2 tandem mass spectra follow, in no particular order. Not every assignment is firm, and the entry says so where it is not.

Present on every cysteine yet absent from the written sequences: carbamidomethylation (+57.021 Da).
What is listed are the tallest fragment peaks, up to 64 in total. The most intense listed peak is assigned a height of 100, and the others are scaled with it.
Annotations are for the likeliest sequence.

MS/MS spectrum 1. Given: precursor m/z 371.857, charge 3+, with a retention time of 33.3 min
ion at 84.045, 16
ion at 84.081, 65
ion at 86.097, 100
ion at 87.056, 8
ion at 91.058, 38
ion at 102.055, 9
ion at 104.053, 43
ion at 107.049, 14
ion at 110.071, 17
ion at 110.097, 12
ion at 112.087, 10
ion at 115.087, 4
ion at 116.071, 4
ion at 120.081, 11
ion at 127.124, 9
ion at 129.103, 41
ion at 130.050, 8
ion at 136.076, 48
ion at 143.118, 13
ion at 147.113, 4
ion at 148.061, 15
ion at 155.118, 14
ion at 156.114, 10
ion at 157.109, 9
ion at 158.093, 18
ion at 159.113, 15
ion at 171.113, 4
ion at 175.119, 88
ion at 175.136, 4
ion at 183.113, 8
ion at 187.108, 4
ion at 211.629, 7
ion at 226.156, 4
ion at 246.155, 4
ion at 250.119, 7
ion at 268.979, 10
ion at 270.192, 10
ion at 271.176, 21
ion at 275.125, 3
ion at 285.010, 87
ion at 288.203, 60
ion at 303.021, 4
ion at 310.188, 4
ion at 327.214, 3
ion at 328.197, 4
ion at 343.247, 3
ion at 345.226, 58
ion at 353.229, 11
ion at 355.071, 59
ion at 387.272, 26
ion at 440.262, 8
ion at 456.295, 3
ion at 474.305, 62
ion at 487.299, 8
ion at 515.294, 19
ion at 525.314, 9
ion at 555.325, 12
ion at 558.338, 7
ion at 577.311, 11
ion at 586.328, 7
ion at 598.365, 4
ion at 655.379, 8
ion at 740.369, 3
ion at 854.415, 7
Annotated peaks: 175.119 [y1 +R], 288.203 [y2 +L], 157.109 [y1-H2O], 158.093 [y1-NH3], 270.192 [y2-H2O], 271.176 [y2-NH3], 102.055 [a1], 84.045 [E-H2O immonium], 86.097 [L/I immonium], 87.056 [N immonium], 112.087 [R-NH3 immonium]
Best hit: EEGIGPENLR (prob. 0.60) / another sequence or form (prob. 0.40)

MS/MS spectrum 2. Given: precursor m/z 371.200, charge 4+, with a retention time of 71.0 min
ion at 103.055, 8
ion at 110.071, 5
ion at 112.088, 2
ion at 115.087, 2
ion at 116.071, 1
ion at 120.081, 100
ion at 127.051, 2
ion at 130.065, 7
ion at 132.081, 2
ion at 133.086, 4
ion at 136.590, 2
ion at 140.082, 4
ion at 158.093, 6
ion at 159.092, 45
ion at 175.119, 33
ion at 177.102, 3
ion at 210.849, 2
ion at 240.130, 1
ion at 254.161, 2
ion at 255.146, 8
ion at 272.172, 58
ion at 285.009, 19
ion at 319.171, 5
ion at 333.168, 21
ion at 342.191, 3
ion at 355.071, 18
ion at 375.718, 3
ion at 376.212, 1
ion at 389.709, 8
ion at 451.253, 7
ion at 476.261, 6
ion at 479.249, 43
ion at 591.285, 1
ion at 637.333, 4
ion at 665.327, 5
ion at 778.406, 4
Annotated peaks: 175.119 [y1 +R], 272.172 [y2 +P], 136.590 [y2++], 476.261 [y4 +GF], 591.285 [y5 +D], 342.191 [b3 +RGQ], 479.249 [b4 +H], 240.130 [b4++], 665.327 [b5 +W], 333.168 [b5++], 778.406 [b6 +L], 389.709 [b6++], 158.093 [y1-NH3], 254.161 [y2-H2O], 255.146 [y2-NH3], 451.253 [a4], 637.333 [a5], 110.071 [H immonium], 112.088 [R-NH3 immonium], 120.081 [F immonium], 159.092 [W immonium]
Best hit: RGQHWLLDGFPR (prob. 0.99)

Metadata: The peptides result from digestion with trypsin. Instrument used: Q Exactive.